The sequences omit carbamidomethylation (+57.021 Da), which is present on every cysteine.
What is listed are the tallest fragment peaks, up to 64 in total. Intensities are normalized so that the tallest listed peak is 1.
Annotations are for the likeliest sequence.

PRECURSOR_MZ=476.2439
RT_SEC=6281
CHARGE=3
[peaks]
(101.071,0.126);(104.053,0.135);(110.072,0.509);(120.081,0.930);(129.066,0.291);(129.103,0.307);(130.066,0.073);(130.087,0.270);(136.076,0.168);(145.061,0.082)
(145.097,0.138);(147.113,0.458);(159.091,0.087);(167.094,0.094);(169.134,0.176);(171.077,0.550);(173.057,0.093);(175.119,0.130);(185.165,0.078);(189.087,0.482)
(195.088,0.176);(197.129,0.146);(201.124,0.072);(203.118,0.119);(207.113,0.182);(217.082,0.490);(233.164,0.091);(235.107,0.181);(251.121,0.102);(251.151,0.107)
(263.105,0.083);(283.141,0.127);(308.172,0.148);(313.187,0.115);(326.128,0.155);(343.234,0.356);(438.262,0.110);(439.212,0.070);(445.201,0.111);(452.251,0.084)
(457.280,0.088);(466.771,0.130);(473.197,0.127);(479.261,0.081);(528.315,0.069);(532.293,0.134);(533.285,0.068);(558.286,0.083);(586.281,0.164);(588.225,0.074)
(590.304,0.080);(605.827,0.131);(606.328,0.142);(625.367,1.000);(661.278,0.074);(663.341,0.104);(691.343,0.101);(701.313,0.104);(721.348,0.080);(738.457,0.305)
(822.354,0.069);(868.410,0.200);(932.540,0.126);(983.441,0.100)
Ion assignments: 147.113 = y1 +K, 343.234 = y3 +PV, 457.280 = y4 +N, 528.315 = y5 +A, 625.367 = y6 +P, 313.187 = y6²⁺, 738.457 = y7 +L, 438.262 = y8²⁺ +H, 932.540 = y9 +G, 466.771 = y9²⁺, 532.293 = y10²⁺ +M, 605.827 = y11²⁺ +F, 663.341 = y12²⁺ +D, 217.082 = b2 +TD, 129.103 = y1-H2O, 130.087 = y1-NH3, 189.087 = a2, 167.094 = int GH-CO, 169.134 = int PV-CO, 195.088 = int GH, 197.129 = int PV, 235.107 = int DF-CO, 251.151 = int HL, 263.105 = int DF, 283.141 = int PAN, 308.172 = int GHL, 326.128 = int MGH, 439.212 = int MGHL, 473.197 = int FMGH, 479.261 = int PANPV, 104.053 = Imm-M, 110.072 = Imm-H, 120.081 = Imm-F, 606.328 = y11²⁺ M+1
Top candidate: TDFMGHLPANPVK [0.99]
Chemical formula: C64H99N17O18S | Mass error: +1.7 ppm | Intensity explained: 68% | Bond coverage: 11 of 12 | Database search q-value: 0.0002 | Protein: Dipeptidyl peptidase 2 (DPP7, A0A8V1AEN9) | Species: Gallus gallus | Stretches of unproven order: P11-V12

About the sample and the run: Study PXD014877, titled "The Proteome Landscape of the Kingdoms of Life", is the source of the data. Sample conditions: organism: Gallus gallus; fraction: high-pH fraction 7. Protein cleavage by trypsin. The measurements used Q Exactive as the mass spectrometer and HCD for fragmentation.